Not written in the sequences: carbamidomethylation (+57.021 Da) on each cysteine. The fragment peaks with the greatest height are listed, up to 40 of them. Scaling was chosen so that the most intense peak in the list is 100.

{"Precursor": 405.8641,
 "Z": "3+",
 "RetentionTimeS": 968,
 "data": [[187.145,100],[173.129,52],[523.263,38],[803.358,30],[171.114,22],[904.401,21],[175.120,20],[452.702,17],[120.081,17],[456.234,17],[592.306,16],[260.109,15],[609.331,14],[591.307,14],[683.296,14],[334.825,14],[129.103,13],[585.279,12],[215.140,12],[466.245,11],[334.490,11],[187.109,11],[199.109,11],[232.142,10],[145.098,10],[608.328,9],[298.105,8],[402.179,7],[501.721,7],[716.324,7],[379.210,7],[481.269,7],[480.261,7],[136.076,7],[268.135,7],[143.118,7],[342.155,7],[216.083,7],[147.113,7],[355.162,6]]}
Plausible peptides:
#1 TLPTSMESHGR (prob. 99%)
Mods: none
Elemental formula: C49H82N16O18S
Monoisotopic mass: 1214.5714 Da
Matched intensity: 49%
Cleavages seen: 8 of 10
Precursor neutral mass: 1214.570 Da
Residues the ladder does not order: T1-L2, S8-H9
Labelled peaks: y1 = 175.120, y2 = 232.142, y4 = 456.234, y5 = 585.279, y6 = 716.324, y7 = 803.358, y7^2 = 402.179, y8 = 904.401, y8^2 = 452.702, y9^3 = 334.490, b2 = 215.140, a2 = 187.145, int. PT-CO = 171.114, int. PT = 199.109, y9^3 iso1 = 334.825

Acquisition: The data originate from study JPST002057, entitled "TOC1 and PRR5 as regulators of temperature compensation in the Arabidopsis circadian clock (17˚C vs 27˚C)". Sample from Arabidopsis thaliana. Proteins were cut into peptides with trypsin. Precursors were fragmented using HCD; instrument: Orbitrap Exploris 480.